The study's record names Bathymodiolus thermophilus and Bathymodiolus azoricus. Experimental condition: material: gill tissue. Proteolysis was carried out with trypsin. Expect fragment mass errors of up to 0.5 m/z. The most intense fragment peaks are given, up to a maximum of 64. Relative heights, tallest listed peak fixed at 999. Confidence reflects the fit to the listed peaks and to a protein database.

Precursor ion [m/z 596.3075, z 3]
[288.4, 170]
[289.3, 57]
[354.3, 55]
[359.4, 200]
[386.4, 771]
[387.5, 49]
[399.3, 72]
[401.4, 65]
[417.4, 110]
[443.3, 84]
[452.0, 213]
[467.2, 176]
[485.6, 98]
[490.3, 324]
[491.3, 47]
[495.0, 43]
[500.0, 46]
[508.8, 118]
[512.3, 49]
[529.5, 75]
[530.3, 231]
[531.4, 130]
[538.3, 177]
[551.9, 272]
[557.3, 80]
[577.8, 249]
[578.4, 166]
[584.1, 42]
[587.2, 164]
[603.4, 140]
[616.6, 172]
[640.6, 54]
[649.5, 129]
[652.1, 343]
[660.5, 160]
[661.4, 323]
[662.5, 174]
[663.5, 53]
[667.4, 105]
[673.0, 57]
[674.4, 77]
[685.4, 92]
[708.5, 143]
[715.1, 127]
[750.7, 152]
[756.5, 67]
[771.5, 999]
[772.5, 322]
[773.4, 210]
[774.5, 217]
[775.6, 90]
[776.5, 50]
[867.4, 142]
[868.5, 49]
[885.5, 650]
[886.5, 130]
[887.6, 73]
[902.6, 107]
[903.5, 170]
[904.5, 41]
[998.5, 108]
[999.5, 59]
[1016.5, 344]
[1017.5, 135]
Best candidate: EIELAEAEMPALMALR
Estimated confidence: secure, 99%
Mods: none | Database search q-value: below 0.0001 | Measured neutral mass: 1785.901 Da | Residues whose order the peaks leave open: E1-E3, L15-R16
Assignments:
[288.4, 170] (y2)
[289.3, 57] (unknown)
[354.3, 55] (b3-H2O)
[359.4, 200] (y3)
[386.4, 771] (y7^2)
[387.5, 49] (unknown)
[399.3, 72] (unknown)
[401.4, 65] (unknown)
[417.4, 110] (unknown)
[443.3, 84] (unknown)
[452.0, 213] (y8^2)
[467.2, 176] (b4-H2O)
[485.6, 98] (unknown)
[490.3, 324] (y4)
[491.3, 47] (y4+i)
[495.0, 43] (unknown)
[500.0, 46] (b9-H2O^2)
[508.8, 118] (b9^2)
[512.3, 49] (unknown)
[529.5, 75] (unknown)
[530.3, 231] (unknown)
[531.4, 130] (unknown)
[538.3, 177] (unknown)
[551.9, 272] (y10^2)
[557.3, 80] (b10^2)
[577.8, 249] (unknown)
[578.4, 166] (unknown)
[584.1, 42] (unknown)
[587.2, 164] (unknown)
[603.4, 140] (y5)
[616.6, 172] (y11^2)
[640.6, 54] (unknown)
[649.5, 129] (b12^2)
[652.1, 343] (y12^2)
[660.5, 160] (unknown)
[661.4, 323] (unknown)
[662.5, 174] (unknown)
[663.5, 53] (unknown)
[667.4, 105] (b6-H2O)
[673.0, 57] (unknown)
[674.4, 77] (y6)
[685.4, 92] (b6)
[708.5, 143] (y13^2)
[715.1, 127] (b13^2)
[750.7, 152] (b14^2)
[756.5, 67] (b7)
[771.5, 999] (y7)
[772.5, 322] (y7+i)
[773.4, 210] (unknown)
[774.5, 217] (unknown)
[775.6, 90] (unknown)
[776.5, 50] (unknown)
[867.4, 142] (unknown)
[868.5, 49] (unknown)
[885.5, 650] (b8)
[886.5, 130] (b8+i)
[887.6, 73] (unknown)
[902.6, 107] (y8)
[903.5, 170] (unknown)
[904.5, 41] (unknown)
[998.5, 108] (b9-H2O)
[999.5, 59] (b9-H2O+i)
[1016.5, 344] (b9)
[1017.5, 135] (b9+i)